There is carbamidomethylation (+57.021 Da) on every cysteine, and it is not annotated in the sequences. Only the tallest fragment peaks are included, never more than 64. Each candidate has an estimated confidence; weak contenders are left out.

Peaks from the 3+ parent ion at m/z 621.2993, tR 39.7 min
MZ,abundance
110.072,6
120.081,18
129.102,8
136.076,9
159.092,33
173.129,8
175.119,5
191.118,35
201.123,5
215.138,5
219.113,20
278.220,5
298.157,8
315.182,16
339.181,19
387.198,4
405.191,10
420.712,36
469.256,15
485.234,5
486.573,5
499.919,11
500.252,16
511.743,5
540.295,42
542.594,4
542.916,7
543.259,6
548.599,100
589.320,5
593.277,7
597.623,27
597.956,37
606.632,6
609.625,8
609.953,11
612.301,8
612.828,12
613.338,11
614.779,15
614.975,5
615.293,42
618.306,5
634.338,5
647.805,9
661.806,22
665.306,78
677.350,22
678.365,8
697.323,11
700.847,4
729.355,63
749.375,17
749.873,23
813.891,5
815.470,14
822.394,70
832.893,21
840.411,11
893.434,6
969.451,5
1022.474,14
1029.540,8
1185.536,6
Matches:
1. AFWKTCVEYHAFFR, probability 0.99
Mass error: -0.5 ppm
Explained intensity: 76%
Bond coverage: 11 of 13
Peak labels: Imm-H 110.07; Imm-F 120.08; Imm-Y 136.08; Imm-W 159.09; y1 175.12; a2 191.12; b2 219.11; int(WK) 315.18; y5(2+) 339.18; b3 405.19; y6(2+) 420.71; y3 469.26; y7(2+) 485.23; y11(3+) 486.57; b8(2+) 511.74; y4 540.30; y12(3+) 548.60; b9(2+) 593.28; y13(3+) 597.62; y13(3+) isotope 597.96; y9(2+) 614.78; prec-H2O(3+) 615.29; b5 634.34; b10(2+) 661.81; y10(2+) 665.31; y5 677.35; b11(2+) 697.32; y11(2+) 729.36; y12-NH3(2+) 813.89; y12(2+) 822.39; y6 840.41; b7 893.43; y7 969.45; b8 1022.47; b9 1185.54

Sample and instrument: Recorded for this sample: run type: standard. Note that fragmentation was by HCD. No biological sample was used; the peptides were synthesised.